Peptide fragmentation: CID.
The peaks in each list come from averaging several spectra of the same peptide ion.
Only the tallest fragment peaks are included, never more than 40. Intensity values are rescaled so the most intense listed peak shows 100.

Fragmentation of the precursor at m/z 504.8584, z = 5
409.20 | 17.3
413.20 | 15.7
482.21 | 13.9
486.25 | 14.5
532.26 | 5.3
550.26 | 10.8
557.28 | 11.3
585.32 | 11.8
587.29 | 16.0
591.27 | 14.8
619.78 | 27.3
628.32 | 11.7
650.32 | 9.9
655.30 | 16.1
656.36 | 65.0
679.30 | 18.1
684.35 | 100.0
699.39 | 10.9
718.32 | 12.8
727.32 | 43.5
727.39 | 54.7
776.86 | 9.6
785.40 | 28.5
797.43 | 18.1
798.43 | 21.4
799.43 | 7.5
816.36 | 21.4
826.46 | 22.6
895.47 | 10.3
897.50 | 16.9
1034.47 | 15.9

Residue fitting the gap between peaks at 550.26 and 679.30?
The residue mass of glutamate (E) is 129.04, which matches the gap of 129.04.

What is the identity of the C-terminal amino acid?
Lysine, i.e. K.

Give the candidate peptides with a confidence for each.
VKEEVAAVAAVGSAGFAFHEHHEK
P(correct): 99%

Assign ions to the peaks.
413.20 [y3], 482.21 [y7²⁺], 486.25 [b4], 532.26 [y4-H2O], 550.26 [y4], 585.32 [b5], 591.27 [y9²⁺], 619.78 [y10²⁺], 655.30 [y11²⁺], 656.36 [b6], 679.30 [y5], 699.39 [a7], 718.32 [y13-H2O²⁺], 727.32 [y13²⁺], 727.39 [b7], 776.86 [y14²⁺], 816.36 [y6], 826.46 [b8], 897.50 [b9], 1034.47 [y8]

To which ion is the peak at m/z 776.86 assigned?
m/z 776.86, ion y14²⁺, the last 14 residues (VGSAGFAFHEHHEK), charge 2+.